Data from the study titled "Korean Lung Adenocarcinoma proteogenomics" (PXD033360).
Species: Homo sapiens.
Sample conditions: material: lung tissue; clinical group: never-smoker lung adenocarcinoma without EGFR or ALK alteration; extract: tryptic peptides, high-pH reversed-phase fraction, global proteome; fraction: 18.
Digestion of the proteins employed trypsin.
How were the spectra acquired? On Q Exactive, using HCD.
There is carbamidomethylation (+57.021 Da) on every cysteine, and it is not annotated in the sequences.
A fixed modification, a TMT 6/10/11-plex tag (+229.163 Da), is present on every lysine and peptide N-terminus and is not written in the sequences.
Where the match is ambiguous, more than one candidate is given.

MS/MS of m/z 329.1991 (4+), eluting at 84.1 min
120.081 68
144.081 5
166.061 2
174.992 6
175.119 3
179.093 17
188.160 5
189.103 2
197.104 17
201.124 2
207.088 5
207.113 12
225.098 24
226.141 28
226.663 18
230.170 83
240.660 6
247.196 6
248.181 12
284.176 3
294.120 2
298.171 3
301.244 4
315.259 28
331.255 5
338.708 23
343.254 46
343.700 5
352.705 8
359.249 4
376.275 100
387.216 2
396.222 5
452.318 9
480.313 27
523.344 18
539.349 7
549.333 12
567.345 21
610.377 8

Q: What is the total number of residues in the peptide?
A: 7 residues long.

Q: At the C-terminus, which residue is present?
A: Lysine, K.

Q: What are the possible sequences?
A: IHSHSFK
Confidence: near certain

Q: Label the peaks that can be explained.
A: y1+ (376.275); whole tag (230.170); imm F (120.081); b1+ (343.254); a1+ (315.259); b2+ (480.313); int(HS) (225.098); b3+ (567.345); y2+ (523.344); int(HS-CO) (197.104); b3-H2O+ (549.333); a2+ (452.318); y3+ (610.377); b4++ (352.705); a3+ (539.349); b2++ (240.660); int(HS-H2O) (207.088); b5++ (396.222); b4-H2O++ (343.700); y1-NH3+ (359.249); b3++ (284.176); b5-H2O++ (387.216)

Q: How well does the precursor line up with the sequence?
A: That is an error of +1.2 ppm, since the calculated m/z is 329.1987.